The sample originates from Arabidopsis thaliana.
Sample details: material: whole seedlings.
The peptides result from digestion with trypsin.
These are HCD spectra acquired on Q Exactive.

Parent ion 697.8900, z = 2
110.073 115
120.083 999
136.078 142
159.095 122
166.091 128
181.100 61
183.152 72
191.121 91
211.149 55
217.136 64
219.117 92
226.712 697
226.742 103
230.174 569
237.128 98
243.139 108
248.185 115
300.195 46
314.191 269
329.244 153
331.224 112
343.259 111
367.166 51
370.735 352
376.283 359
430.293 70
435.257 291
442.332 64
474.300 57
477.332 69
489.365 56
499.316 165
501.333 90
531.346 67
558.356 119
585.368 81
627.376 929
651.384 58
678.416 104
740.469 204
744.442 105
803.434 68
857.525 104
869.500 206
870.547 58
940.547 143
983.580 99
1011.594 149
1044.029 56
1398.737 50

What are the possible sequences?
1) (+229.16)-TPAQLEAAFAF	secure

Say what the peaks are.
y1 at 166.09, y2 at 237.13, b1 at 331.22, b3 at 499.32, b4 at 627.38, b5 at 740.47, b6 at 869.50, b7 at 940.55, b8 at 1011.59, y2-H2O at 219.12, a8 at 983.58, immonium F at 120.08, intact tag at 230.17